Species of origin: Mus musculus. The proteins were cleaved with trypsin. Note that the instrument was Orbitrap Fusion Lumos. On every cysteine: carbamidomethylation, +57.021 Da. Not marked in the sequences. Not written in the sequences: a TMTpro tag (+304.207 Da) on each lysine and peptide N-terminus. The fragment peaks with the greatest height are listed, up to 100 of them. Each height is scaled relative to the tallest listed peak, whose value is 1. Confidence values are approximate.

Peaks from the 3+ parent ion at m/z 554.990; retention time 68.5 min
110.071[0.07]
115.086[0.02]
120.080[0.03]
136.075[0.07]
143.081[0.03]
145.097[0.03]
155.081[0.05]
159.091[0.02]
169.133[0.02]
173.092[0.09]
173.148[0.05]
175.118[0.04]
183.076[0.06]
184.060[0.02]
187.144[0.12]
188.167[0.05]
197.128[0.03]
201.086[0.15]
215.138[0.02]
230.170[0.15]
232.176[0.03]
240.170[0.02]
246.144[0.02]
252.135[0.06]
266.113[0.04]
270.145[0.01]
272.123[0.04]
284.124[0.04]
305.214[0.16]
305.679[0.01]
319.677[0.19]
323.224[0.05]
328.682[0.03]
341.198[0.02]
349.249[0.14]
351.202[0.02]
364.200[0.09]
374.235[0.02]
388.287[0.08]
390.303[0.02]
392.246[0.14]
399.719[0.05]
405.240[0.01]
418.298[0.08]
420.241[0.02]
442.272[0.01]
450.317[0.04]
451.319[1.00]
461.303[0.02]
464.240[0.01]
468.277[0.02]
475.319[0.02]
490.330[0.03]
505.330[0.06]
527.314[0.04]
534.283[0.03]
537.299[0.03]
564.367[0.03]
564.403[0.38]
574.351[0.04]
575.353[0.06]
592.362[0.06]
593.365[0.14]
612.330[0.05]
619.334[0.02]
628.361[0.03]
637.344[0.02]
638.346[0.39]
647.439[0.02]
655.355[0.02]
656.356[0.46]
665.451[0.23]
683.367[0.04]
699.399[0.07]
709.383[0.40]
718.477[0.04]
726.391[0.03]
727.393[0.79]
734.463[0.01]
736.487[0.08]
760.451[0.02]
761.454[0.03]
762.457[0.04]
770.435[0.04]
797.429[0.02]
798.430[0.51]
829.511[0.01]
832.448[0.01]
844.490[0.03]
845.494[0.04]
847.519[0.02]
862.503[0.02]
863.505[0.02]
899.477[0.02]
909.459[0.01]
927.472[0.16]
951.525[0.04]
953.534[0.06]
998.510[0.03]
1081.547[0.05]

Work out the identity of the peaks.
internal-AA-CO at 115.086 | immonium Y at 136.075 | internal-AA at 143.081 | internal-TA-CO at 145.097 | internal-TA-H2O at 155.081 | internal-TA at 173.092 | internal-AE-H2O at 183.076 | internal-TL-CO at 187.144 | internal-TL-H2O at 197.128 | internal-AE at 201.086 | internal-TL at 215.138 | internal-AAE at 272.123 | cleaved tag at 305.214 | b1 at 392.246 | y1 at 451.319 | a2 at 527.314 | b2-H2O at 537.299 | y2 at 564.403 | a3 at 628.361 | b3-H2O at 638.346 | y3-H2O at 647.439 | b3 at 656.356 | y3 at 665.451 | a4 at 699.399 | b4-H2O at 709.383 | y4-H2O at 718.477 | b4 at 727.393 | y4 at 736.487 | a5 at 770.435 | b5 at 798.430 | y5-H2O at 847.519 | a6 at 899.477 | b6-H2O at 909.459 | b6 at 927.472 | b7 at 998.510 | b8-H2O at 1081.547

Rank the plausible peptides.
{"SYTAAEATLK": "99%"}